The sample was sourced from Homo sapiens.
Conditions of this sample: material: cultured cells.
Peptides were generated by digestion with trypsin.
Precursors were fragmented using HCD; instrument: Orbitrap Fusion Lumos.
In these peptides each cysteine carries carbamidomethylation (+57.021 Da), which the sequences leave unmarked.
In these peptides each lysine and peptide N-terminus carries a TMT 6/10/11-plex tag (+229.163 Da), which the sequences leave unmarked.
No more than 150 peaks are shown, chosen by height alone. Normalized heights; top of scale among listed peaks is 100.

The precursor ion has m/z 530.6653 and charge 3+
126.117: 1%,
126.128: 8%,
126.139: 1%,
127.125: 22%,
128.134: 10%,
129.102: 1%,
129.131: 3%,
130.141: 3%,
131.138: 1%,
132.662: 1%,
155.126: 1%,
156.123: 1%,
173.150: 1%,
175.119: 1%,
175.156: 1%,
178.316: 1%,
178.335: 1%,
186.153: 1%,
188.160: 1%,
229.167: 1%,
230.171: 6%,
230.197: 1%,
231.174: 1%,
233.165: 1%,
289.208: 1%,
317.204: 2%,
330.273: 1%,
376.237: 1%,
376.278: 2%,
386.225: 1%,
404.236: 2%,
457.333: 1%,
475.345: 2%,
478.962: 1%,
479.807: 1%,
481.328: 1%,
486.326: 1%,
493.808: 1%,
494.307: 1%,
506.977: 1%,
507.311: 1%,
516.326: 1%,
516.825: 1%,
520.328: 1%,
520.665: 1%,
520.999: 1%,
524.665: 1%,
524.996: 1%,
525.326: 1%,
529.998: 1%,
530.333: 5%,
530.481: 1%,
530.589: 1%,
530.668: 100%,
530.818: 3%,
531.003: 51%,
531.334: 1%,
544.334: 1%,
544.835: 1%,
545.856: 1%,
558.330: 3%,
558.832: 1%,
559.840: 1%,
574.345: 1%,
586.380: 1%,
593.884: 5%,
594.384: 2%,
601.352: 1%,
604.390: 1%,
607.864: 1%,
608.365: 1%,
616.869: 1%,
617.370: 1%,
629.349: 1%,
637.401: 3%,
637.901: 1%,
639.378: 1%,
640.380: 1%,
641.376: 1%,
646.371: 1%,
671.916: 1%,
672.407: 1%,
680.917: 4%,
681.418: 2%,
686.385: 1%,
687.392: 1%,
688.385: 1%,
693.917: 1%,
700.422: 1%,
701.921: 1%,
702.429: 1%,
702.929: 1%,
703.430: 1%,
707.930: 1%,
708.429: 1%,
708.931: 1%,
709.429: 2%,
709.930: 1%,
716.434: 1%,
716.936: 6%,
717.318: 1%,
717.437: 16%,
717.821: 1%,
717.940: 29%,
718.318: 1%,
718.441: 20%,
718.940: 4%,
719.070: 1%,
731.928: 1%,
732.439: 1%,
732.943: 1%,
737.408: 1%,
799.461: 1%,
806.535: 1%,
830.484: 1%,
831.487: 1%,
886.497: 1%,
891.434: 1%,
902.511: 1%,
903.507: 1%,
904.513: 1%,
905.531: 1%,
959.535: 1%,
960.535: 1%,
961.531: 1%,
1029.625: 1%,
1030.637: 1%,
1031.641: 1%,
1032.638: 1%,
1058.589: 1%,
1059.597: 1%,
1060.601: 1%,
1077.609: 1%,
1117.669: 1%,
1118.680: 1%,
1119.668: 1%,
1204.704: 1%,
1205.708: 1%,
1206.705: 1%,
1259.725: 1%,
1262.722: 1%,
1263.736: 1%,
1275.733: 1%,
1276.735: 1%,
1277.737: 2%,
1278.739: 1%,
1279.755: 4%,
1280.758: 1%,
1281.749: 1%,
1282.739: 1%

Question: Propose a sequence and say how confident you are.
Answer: SSPQKEVK, probability 99%

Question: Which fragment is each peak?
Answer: y1+ = 376.278, y2+ = 475.345, y3+ = 604.390, y4++ = 481.328, y6++ = 593.884, y7++ = 637.401, b1+ = 317.204, b2+ = 404.236, b4+ = 629.349, b5++ = 493.808, b6++ = 558.330, b7++ = 607.864, y2-H2O+ = 457.333, y3-H2O+ = 586.380, b2-H2O+ = 386.225, a1+ = 289.208, a2+ = 376.237, a4+ = 601.352, prec-H2O+++ = 524.665, prec+++ = 530.668, intact tag = 230.171, tag reporter = 126.117, tag reporter = 126.128, tag reporter = 127.125, tag reporter = 128.134, tag reporter = 129.131, tag reporter = 130.141, tag reporter = 131.138, intact tag iso1 = 231.174, b5++ iso1 = 494.307, prec-H2O+++ iso1 = 524.996, prec+++ iso1 = 531.003, prec+++ iso2 = 531.334, b6++ iso1 = 558.832, y6++ iso1 = 594.384, b7++ iso1 = 608.365, y7++ iso1 = 637.901